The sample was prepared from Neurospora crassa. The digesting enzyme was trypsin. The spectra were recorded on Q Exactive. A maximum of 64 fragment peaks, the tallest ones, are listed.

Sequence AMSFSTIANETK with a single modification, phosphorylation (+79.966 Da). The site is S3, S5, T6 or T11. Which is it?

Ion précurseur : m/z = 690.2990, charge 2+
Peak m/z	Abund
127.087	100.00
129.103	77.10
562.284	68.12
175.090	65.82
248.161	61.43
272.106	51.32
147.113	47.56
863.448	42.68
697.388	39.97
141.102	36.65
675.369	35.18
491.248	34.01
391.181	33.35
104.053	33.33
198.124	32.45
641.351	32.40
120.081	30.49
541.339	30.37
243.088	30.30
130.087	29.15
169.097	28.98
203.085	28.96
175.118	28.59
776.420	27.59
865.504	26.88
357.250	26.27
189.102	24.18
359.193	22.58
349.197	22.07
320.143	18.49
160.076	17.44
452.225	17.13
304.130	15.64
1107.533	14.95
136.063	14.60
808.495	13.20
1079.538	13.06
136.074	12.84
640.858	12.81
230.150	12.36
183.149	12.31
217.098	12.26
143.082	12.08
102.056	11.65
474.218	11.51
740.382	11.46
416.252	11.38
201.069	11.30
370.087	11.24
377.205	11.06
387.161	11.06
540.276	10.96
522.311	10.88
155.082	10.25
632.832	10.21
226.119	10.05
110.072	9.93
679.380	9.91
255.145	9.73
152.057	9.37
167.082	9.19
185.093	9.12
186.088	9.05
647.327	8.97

The modification lies on S3, hence AMS[Phospho]FSTIANETK. The ions b3 at 370.087 and y8 at 863.448 fit S3 and not S5. b3 at 370.087, y7 at 776.420 and y8 at 863.448 can be matched with the modification on S3, but not with it on T6. The modification must be on S3, not on T11, to fit y2 at 248.161, y5 at 562.284 and y8 at 863.448.

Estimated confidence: 0.99
Fragment assignments: 102.056 (imm. E), 104.053 (imm. M), 120.081 (imm. F), 129.103 (y1-H2O), 130.087 (y1-NH3), 147.113 (y1), 175.090 (a2), 186.088 (internal-AN), 203.085 (b2), 230.150 (y2-H2O), 248.161 (y2), 272.106 (b3-H3PO4), 359.193 (y3-H2O), 370.087 (b3), 377.205 (y3), 474.218 (y4-NH3), 491.248 (y4), 540.276 (y10-H3PO4++), 562.284 (y5), 675.369 (y6), 776.420 (y7), 863.448 (y8), 1079.538 (y10-H3PO4)